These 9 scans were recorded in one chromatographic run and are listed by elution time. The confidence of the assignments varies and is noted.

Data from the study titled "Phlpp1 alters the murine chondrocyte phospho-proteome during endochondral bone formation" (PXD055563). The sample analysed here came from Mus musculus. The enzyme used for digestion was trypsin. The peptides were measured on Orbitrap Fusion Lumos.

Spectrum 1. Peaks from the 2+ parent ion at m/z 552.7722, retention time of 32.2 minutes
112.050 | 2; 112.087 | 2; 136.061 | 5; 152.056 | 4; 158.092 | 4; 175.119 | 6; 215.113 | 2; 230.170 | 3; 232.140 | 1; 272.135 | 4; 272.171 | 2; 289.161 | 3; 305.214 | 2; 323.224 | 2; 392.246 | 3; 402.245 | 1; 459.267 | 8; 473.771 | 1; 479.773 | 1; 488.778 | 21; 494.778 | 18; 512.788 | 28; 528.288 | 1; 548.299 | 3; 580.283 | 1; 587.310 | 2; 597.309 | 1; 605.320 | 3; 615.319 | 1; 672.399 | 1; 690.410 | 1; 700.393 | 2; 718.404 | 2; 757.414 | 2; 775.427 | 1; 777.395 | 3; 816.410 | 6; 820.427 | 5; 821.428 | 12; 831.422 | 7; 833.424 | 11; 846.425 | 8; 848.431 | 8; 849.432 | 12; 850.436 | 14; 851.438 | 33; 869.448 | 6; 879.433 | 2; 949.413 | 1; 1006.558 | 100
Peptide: [TMTpro]-SSS[Phospho]GLGGR (65%); alternatively [TMTpro]-SS[Phospho]SGLGGR (20%)
Protein's organism: Mus musculus
Observed mass: 1103.530 Da
Assignments, taking the likeliest candidate:
m/z 175.119: y1+
m/z 232.140: y2+
m/z 289.161: y3+
m/z 402.245: y4+
m/z 459.267: y5+
m/z 392.246: b1+
m/z 158.092: y1-NH3+
m/z 215.113: y2-NH3+
m/z 272.135: y3-NH3+
m/z 528.288: y6-H3PO4+
m/z 615.319: y7-H3PO4+
m/z 548.299: b3-H3PO4+
m/z 605.320: b4-H3PO4+
m/z 718.404: b5-H3PO4+
m/z 775.427: b6-H3PO4+
m/z 112.087: R-NH3 immonium
m/z 305.214: intact tag

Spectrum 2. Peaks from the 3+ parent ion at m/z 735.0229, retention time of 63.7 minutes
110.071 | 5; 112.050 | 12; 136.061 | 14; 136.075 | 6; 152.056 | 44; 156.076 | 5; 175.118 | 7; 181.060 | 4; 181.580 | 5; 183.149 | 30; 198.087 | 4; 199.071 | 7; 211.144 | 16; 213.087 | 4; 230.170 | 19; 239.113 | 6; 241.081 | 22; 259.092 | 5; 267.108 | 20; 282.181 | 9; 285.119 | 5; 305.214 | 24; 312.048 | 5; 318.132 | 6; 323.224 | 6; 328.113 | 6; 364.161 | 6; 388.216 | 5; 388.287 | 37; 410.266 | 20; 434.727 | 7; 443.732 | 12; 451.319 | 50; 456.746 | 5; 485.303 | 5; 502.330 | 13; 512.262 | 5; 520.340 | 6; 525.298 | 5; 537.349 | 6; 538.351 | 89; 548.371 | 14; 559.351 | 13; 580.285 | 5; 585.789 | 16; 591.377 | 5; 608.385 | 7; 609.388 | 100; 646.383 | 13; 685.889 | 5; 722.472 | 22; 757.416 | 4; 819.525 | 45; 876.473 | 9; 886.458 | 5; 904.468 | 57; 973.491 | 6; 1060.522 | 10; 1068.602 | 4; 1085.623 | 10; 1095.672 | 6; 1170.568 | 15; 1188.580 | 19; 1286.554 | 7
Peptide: [Acetyl]-SESGS[Phospho]K[TMTpro]SS[Phospho]QPLASK[TMTpro] (20%); alternatively [Acetyl]-SESGSK[TMTpro]S[Phospho]S[Phospho]QPLASK[TMTpro] (15%); alternatively [Acetyl]-SES[Phospho]GSK[TMTpro]SS[Phospho]QPLASK[TMTpro] (15%); alternatively [Acetyl]-SES[Phospho]GSK[TMTpro]S[Phospho]SQPLASK[TMTpro] (15%)
Observed mass: 2202.047 Da
Assignments, taking the likeliest candidate:
m/z 451.319: y1+
m/z 538.351: y2+
m/z 609.388: y3+
m/z 722.472: y4+
m/z 819.525: y5+
m/z 410.266: y5++
m/z 259.092: b2+
m/z 520.340: y2-H2O+
m/z 591.377: y3-H2O+
m/z 241.081: b2-H2O+
m/z 328.113: b3-H2O+
m/z 904.468: b6-H3PO4+
m/z 1286.554: b9-H3PO4+
m/z 318.132: a3+
m/z 183.149: internal PL-CO
m/z 211.144: internal PL
m/z 282.181: internal PLA
m/z 305.214: intact tag

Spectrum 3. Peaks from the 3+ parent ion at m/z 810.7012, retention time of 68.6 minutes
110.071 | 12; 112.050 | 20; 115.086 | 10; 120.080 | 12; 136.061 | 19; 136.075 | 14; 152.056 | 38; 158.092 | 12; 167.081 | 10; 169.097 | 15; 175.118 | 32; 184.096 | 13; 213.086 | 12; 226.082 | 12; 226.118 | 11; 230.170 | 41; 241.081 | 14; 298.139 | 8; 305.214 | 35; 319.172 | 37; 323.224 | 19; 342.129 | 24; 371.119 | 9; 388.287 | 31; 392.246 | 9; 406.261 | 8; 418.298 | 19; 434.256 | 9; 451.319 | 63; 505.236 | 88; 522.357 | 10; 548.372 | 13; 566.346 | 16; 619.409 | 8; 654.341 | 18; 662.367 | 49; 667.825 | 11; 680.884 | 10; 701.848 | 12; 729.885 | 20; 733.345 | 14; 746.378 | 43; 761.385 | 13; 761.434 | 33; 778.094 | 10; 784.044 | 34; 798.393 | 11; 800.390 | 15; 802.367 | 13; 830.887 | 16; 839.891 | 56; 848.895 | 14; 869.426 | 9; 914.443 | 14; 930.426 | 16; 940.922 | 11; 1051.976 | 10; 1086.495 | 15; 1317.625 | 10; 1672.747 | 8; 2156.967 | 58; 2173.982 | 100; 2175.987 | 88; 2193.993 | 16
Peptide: [TMTpro]-FSDSGAETFRQS[Phospho]LDGESGR (99%)
Mods: a TMTpro tag on the N-terminus and phosphorylation on S12
Protein's organism: Mus musculus
Observed mass: 2429.082 Da
Assignments:
m/z 175.118: y1+
m/z 319.172: y3+
m/z 505.236: y5+
m/z 733.345: y7+
m/z 654.341: b3+
m/z 798.393: b5+
m/z 869.426: b6+
m/z 701.848: b10++
m/z 158.092: y1-NH3+
m/z 802.367: y8-H3PO4+
m/z 930.426: y9-H3PO4+
m/z 667.825: y12-H3PO4++
m/z 839.891: y16-H3PO4++
m/z 940.922: y18-H3PO4++
m/z 800.390: b12-H3PO4++
m/z 914.443: b14-H3PO4++
m/z 120.080: F immonium
m/z 305.214: intact tag

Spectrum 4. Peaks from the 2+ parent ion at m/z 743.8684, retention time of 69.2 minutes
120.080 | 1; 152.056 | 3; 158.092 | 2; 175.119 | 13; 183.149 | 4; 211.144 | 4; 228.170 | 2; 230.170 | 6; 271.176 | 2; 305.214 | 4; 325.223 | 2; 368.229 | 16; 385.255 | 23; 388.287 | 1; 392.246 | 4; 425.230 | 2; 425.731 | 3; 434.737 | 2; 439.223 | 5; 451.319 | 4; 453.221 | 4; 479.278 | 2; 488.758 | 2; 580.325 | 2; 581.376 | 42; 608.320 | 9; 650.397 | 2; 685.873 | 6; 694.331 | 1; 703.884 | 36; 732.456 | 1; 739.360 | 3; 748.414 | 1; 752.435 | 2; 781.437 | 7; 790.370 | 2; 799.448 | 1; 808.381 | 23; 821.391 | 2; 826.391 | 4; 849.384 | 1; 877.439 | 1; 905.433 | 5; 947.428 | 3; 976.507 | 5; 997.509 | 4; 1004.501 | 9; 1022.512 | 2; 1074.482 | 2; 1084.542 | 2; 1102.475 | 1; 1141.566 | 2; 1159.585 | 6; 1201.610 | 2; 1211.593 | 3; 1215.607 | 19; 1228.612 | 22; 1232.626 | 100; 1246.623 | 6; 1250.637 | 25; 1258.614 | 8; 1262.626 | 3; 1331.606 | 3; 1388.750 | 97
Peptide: [TMTpro]-SSEMS[Phospho]PVPLR (99%)
Mods: a TMTpro tag on the N-terminus and phosphorylation on S5
Protein's organism: Mus musculus
Observed mass: 1485.722 Da
Assignments:
m/z 175.119: y1+
m/z 385.255: y3+
m/z 581.376: y5+
m/z 392.246: b1+
m/z 479.278: b2+
m/z 608.320: b3+
m/z 739.360: b4+
m/z 1102.475: b7+
m/z 158.092: y1-NH3+
m/z 271.176: y2-NH3+
m/z 368.229: y3-NH3+
m/z 650.397: y6-H3PO4+
m/z 781.437: y7-H3PO4+
m/z 997.509: y9-H3PO4+
m/z 808.381: b5-H3PO4+
m/z 905.433: b6-H3PO4+
m/z 1004.501: b7-H3PO4+
m/z 580.325: a3+
m/z 1074.482: a7+
m/z 305.214: intact tag

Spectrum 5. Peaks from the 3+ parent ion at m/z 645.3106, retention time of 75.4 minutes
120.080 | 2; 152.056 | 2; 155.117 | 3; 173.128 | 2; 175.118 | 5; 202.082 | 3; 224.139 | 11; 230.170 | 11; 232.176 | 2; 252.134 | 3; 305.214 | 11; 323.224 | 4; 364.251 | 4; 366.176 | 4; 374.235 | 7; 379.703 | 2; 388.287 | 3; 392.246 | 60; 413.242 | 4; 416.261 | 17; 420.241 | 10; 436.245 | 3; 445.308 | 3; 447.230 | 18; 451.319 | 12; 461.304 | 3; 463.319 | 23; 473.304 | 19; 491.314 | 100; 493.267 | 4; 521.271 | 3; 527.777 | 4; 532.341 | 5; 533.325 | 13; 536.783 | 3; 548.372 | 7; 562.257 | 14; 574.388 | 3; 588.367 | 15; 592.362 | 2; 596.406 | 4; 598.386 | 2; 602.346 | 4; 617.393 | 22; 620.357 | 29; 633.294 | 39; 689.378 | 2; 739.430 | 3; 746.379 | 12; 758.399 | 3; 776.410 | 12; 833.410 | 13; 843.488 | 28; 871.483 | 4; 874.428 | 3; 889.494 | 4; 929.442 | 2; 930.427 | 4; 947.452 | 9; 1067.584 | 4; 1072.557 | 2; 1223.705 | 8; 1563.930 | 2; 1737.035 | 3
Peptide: [TMTpro]-DISS[Phospho]SLNSLADSNAR (50%); alternatively [TMTpro]-DISSS[Phospho]LNSLADSNAR (45%)
Protein's organism: Mus musculus
Observed mass: 1932.910 Da
Assignments, taking the likeliest candidate:
m/z 175.118: y1+
m/z 447.230: y4+
m/z 562.257: y5+
m/z 633.294: y6+
m/z 746.379: y7+
m/z 833.410: y8+
m/z 947.452: y9+
m/z 420.241: b1+
m/z 533.325: b2+
m/z 620.357: b3+
m/z 929.442: y9-H2O+
m/z 930.427: y9-NH3+
m/z 602.346: b3-H2O+
m/z 689.378: b4-H3PO4+
m/z 776.410: b5-H3PO4+
m/z 889.494: b6-H3PO4+
m/z 392.246: a1+
m/z 592.362: a3+
m/z 305.214: intact tag

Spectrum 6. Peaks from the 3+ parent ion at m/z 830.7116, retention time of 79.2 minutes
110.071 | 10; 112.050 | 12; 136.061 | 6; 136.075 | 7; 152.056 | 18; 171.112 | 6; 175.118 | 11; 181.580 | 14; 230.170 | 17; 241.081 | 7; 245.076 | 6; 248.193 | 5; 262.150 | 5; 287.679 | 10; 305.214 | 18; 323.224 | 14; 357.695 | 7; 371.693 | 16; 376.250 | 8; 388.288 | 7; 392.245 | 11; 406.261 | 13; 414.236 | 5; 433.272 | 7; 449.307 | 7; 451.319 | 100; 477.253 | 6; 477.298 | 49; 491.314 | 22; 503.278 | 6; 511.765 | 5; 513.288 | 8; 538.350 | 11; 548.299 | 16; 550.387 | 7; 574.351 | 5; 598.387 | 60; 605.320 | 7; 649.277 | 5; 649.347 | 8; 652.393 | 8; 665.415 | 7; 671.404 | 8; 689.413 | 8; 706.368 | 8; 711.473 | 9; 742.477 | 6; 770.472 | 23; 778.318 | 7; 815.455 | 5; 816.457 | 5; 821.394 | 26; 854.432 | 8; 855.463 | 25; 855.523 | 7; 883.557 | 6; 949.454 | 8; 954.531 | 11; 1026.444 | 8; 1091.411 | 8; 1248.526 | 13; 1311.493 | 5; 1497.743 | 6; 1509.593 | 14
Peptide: [TMTpro]-AGDTGDQS[Phospho]DDSSDGSLFK[TMTpro] (80%); alternatively [TMTpro]-AGDTGDQSDDSS[Phospho]DGSLFK[TMTpro] (10%); alternatively [TMTpro]-AGDTGDQSDDS[Phospho]SDGSLFK[TMTpro] (10%)
Protein's organism: Mus musculus
Observed mass: 2489.113 Da
Assignments, taking the likeliest candidate:
m/z 451.319: y1+
m/z 598.387: y2+
m/z 711.473: y3+
m/z 855.523: y5+
m/z 376.250: b1+
m/z 433.272: b2+
m/z 548.299: b3+
m/z 649.347: b4+
m/z 706.368: b5+
m/z 821.394: b6+
m/z 949.454: b7+
m/z 1248.526: b10-H3PO4+
m/z 305.214: intact tag

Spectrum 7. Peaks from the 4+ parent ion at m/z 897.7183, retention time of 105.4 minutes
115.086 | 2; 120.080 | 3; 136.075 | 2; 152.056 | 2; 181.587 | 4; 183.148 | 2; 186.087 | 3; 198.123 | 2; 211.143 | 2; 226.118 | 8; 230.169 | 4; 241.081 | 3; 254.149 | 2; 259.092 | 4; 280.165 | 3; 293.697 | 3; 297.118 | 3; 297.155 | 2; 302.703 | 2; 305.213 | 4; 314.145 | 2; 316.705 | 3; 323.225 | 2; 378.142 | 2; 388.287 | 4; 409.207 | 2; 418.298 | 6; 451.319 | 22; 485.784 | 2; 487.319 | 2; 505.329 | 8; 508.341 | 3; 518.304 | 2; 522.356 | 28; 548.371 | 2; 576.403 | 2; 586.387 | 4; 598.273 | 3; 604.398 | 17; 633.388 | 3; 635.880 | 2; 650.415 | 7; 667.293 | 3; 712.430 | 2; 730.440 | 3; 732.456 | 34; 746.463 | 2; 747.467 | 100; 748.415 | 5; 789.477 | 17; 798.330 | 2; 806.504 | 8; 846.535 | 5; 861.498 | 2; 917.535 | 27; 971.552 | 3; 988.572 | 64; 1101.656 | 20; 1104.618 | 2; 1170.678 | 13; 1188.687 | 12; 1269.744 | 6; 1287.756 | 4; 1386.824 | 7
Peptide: [TMTpro]-LSVQGQAISVVGSQSTMS[Phospho]PLEEEVPQAK[TMTpro] (65%); alternatively [TMTpro]-LSVQGQAISVVGS[Phospho]QSTMSPLEEEVPQAK[TMTpro] (15%); alternatively [TMTpro]-LSVQGQAISVVGSQS[Phospho]TMSPLEEEVPQAK[TMTpro] (10%); alternatively [TMTpro]-LSVQGQAISVVGSQST[Phospho]MSPLEEEVPQAK[TMTpro] (5%)
Protein's organism: Mus musculus
Observed mass: 3586.844 Da
Assignments, taking the likeliest candidate:
m/z 451.319: y1+
m/z 522.356: y2+
m/z 650.415: y3+
m/z 747.467: y4+
m/z 846.535: y5+
m/z 1104.618: y7+
m/z 418.298: b1+
m/z 505.329: b2+
m/z 604.398: b3+
m/z 732.456: b4+
m/z 789.477: b5+
m/z 917.535: b6+
m/z 988.572: b7+
m/z 1101.656: b8+
m/z 1188.687: b9+
m/z 1287.756: b10+
m/z 1386.824: b11+
m/z 633.388: y3-NH3+
m/z 730.440: y4-NH3+
m/z 487.319: b2-H2O+
m/z 586.387: b3-H2O+
m/z 971.552: b7-NH3+
m/z 1170.678: b9-H2O+
m/z 1269.744: b10-H2O+
m/z 576.403: a3+
m/z 183.148: internal PL-CO
m/z 186.087: internal QG
m/z 198.123: internal PQ-CO
m/z 211.143: internal PL
m/z 226.118: internal PQ
m/z 241.081: internal EE-H2O
m/z 259.092: internal EE
m/z 297.155: internal PQA
m/z 314.145: internal QGQ
m/z 378.142: internal S[Phospho]PL
m/z 598.273: internal PLEEE
m/z 305.213: intact tag

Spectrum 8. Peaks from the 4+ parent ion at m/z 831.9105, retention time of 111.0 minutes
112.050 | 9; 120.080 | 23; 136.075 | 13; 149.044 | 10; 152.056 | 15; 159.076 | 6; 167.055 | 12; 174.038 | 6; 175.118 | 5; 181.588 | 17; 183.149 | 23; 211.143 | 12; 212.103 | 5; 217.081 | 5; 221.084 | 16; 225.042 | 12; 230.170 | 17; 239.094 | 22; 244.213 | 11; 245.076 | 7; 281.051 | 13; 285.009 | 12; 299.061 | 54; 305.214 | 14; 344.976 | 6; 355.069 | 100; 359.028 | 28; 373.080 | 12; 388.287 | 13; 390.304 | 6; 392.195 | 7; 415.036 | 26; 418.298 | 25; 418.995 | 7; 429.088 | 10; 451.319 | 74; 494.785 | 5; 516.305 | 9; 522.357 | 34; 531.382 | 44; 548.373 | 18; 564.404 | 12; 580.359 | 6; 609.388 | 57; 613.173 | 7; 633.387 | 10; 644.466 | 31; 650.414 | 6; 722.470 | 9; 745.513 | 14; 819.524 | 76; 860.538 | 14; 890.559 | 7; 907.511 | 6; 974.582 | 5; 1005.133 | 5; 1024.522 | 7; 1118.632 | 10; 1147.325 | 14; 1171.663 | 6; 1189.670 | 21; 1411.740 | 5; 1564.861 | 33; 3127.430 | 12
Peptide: [TMTpro]-LILTDNGSAPTFC[Carbamidomethyl]S[Phospho]DDEDVAPLSAK[TMTpro] (60%); alternatively [TMTpro]-LILTDNGSAPT[Phospho]FC[Carbamidomethyl]SDDEDVAPLSAK[TMTpro] (35%)
Protein's organism: Mus musculus
Observed mass: 3323.613 Da
Assignments, taking the likeliest candidate:
m/z 451.319: y1+
m/z 522.357: y2+
m/z 609.388: y3+
m/z 722.470: y4+
m/z 819.524: y5+
m/z 890.559: y6+
m/z 418.298: b1+
m/z 531.382: b2+
m/z 644.466: b3+
m/z 745.513: b4+
m/z 860.538: b5+
m/z 974.582: b6+
m/z 1118.632: b8+
m/z 1189.670: b9+
m/z 1171.663: b9-H2O+
m/z 390.304: a1+
m/z 159.076: internal SA
m/z 183.149: internal PL-CO
m/z 211.143: internal PL
m/z 217.081: internal TD
m/z 245.076: internal DE
m/z 120.080: F immonium
m/z 305.214: intact tag

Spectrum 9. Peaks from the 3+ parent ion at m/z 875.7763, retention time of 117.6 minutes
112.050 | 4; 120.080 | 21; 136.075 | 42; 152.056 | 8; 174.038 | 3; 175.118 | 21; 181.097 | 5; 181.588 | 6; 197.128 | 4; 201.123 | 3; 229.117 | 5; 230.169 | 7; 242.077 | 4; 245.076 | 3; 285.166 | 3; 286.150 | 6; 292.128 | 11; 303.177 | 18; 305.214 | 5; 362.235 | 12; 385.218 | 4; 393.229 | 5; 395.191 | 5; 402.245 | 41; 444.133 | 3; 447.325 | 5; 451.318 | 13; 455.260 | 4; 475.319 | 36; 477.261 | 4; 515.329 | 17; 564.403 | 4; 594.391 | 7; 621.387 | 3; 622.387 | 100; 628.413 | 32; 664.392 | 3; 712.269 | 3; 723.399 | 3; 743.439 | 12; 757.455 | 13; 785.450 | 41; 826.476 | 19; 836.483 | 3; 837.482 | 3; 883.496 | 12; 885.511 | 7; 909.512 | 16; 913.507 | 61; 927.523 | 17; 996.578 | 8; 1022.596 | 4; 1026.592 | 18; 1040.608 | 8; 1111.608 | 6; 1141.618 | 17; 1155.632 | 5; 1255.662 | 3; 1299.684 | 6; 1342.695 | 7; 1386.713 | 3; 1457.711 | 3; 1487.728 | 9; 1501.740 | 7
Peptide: [TMTpro]-GIFYQIDSGSDLTT[Phospho]DLIVQR (95%)
Mods: a TMTpro tag on the N-terminus and phosphorylation on T14
Observed mass: 2624.307 Da
Assignments:
m/z 175.118: y1+
m/z 303.177: y2+
m/z 402.245: y3+
m/z 515.329: y4+
m/z 628.413: y5+
m/z 743.439: y6+
m/z 362.235: b1+
m/z 475.319: b2+
m/z 622.387: b3+
m/z 785.450: b4+
m/z 913.507: b5+
m/z 1026.592: b6+
m/z 1141.618: b7+
m/z 1487.728: b11+
m/z 285.166: y2-H2O+
m/z 286.150: y2-NH3+
m/z 385.218: y3-NH3+
m/z 826.476: y7-H3PO4+
m/z 927.523: y8-H3PO4+
m/z 1040.608: y9-H3PO4+
m/z 1155.632: y10-H3PO4+
m/z 1299.684: y12-H3PO4+
m/z 1386.713: y13-H3PO4+
m/z 1501.740: y14-H3PO4+
m/z 447.325: a2+
m/z 594.391: a3+
m/z 757.455: a4+
m/z 885.511: a5+
m/z 201.123: internal ID-CO
m/z 229.117: internal ID
m/z 292.128: internal YQ
m/z 120.080: F immonium
m/z 136.075: Y immonium
m/z 305.214: intact tag